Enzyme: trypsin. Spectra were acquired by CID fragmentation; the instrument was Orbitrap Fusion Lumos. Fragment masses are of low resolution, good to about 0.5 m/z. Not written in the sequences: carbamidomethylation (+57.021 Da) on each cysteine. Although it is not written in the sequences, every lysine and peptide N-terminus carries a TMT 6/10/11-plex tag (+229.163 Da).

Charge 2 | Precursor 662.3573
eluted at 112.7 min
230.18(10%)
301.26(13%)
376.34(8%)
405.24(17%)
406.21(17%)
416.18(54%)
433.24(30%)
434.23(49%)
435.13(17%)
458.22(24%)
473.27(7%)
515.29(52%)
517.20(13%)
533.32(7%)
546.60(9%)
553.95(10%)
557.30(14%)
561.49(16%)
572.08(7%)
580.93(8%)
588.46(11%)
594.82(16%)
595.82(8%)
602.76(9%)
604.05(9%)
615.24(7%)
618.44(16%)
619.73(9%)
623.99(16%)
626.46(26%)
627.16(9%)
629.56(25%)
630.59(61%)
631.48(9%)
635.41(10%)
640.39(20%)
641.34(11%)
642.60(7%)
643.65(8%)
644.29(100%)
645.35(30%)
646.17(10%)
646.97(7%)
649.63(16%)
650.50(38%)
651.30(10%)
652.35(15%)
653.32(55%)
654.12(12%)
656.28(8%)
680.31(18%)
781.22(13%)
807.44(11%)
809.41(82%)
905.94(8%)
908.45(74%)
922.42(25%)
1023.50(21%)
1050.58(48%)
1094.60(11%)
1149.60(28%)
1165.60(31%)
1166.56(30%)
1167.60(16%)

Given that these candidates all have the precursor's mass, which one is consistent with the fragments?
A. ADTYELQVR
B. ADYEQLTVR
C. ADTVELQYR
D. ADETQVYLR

It is A, ADTYELQVR. Matched b and y fragment ions: 13 for A, 6 for B, 7 for C and 6 for D.

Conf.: firm
Fragment annotation: y5 at 644.29; b5 at 809.41; y7 at 908.45; precursor-H2O++ at 653.32; b2 at 416.18; y4 at 515.29; b7 at 1050.58; y5 M+1 at 645.35; b8 at 1149.60; b6 at 922.42; y8 at 1023.50; b4 at 680.31; a4 at 652.35; b1 at 301.26; b3 at 517.20; y6 at 807.44